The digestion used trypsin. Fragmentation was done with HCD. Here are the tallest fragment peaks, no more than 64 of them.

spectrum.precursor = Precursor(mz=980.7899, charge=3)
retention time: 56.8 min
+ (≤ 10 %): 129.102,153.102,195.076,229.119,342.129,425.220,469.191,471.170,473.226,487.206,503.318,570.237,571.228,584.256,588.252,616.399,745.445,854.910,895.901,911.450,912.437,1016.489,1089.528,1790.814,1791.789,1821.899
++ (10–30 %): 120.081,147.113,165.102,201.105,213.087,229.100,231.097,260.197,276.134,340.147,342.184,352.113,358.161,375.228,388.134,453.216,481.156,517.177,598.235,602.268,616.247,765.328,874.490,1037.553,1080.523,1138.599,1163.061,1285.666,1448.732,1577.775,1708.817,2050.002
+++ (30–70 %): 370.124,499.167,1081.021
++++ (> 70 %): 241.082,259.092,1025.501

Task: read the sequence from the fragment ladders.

The precursor at m/z 980.7899, charge 3+, has a neutral mass of 2939.348 Da.

Reading from the C-terminal end, the y series starts at water plus a proton (19.018):
y1 147.113: +128.095 = K
y2 260.197: +113.084 = L/I
y3 375.228: +115.031 = D
y4 503.318: +128.090 = K
y5 616.399: +113.081 = L/I
y6 745.445: +129.046 = E
y7 874.490: +129.045 = E
y8 1037.553: +163.063 = Y
y9 1138.599: +101.046 = T
y10 1285.666: +147.067 = F
y11 1448.732: +163.066 = Y
y12 1577.775: +129.043 = E
y13 1708.817: +131.042 = M
y14 1821.899: +113.082 = L/I
y16 2050.002: +228.103 = a gap that could be D + L/I, or E + V, or M + P, or N + N
Difference between MH+ and the last y ion: 890.35 = a gap of unknown composition

b ladder (N-terminus first), start = proton (1.007):
b2 259.092: +258.085 = a gap consistent with E + E
b3 388.134: +129.042 = E
b4 517.177: +129.043 = E
b5 616.247: +99.070 = V

Joining the ladders at b 616.247 and y 2050.002: 275.11 = a gap that could be F + Q, or K + M(+15.99), or M(+15.99) + Q

These steps get as far as (258.085 Da)EEV(275.11 Da)(228.103 Da)LMEYFTYEELKDLK, leaving the gaps open. L is written for L/I.

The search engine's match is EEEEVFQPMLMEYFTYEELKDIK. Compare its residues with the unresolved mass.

258.085: EE, 258.085 by calculation
275.11: FQ, 275.127 by calculation
228.103: PM, 228.093 by calculation
Peptide mass: 2939.350 Da (calculated).

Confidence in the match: confident, 99%
Ion assignments: immonium F (120.081) | y1-H2O (129.102) | y1 (147.113) | internal-PM-CO (201.105) | internal-PM (229.100) | internal-EV (229.119) | a2 (231.097) | b2-H2O (241.082) | b2 (259.092) | y2 (260.197) | internal-FQ (276.134) | internal-EEV-H2O (340.147) | internal-PML (342.184) | internal-EEV (358.161) | b3-H2O (370.124) | y3 (375.228) | b3 (388.134) | internal-PMLM (473.226) | internal-EEEV (487.206) | b4-H2O (499.167) | y4 (503.318) | b4 (517.177) | a5 (588.252) | b5-H2O (598.235) | internal-PMLME (602.268) | b5 (616.247) | y5 (616.399) | y6 (745.445) | internal-PMLMEY (765.328) | y13^2 (854.910) | y7 (874.490) | y14^2 (911.450) | y16-H2O^2 (1016.489) | y16^2 (1025.501) | y8 (1037.553) | y17-H2O^2 (1080.523) | y17-NH3^2 (1081.021) | y17^2 (1089.528) | y9 (1138.599) | y18^2 (1163.061) | y10 (1285.666) | y11 (1448.732) | y12 (1577.775) | y13 (1708.817) | y14 (1821.899) | y16 (2050.002)